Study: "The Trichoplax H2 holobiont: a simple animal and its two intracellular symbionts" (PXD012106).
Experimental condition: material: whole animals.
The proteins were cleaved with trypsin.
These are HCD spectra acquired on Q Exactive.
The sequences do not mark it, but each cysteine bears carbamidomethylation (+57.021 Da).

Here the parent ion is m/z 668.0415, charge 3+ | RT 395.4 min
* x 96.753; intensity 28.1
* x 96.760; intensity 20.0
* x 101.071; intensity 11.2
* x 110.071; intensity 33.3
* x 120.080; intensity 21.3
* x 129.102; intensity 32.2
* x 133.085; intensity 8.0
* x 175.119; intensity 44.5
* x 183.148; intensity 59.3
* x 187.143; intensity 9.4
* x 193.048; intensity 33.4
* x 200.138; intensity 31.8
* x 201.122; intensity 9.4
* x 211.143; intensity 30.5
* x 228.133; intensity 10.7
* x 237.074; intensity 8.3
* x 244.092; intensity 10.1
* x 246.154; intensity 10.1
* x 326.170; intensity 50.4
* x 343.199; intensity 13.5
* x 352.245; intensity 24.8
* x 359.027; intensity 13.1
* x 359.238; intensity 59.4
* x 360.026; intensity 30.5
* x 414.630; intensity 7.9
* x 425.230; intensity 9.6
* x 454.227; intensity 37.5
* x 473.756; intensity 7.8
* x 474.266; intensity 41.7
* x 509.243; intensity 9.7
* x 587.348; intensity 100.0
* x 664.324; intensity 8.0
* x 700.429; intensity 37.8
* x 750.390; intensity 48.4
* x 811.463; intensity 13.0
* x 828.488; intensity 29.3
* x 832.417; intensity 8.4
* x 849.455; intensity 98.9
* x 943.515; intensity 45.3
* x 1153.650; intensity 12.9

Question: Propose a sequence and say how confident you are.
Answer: NILHTGNVPLDQIIDIAR
Certainty: 0.99

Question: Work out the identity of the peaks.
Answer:
Q immonium	101.071
H immonium	110.071
y1	175.119
int PL-CO	183.148
a2	200.138
int PL	211.143
b2	228.133
int DQ	244.092
y2	246.154
int PLD	326.170
y3	359.238
b8^2	425.230
int PLDQ	454.227
b9^2	473.756
y4	474.266
y5	587.348
y6	700.429
b7	750.390
y7-NH3	811.463
y7	828.488
b8	849.455
y8	943.515
y10	1153.650

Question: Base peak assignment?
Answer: m/z 587.348 is y5: the last 5 residues (IDIAR), charge 1+.

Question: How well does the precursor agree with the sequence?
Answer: Against the calculated m/z of 668.0409, the error is +1.0 ppm.

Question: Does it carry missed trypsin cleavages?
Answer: None were missed.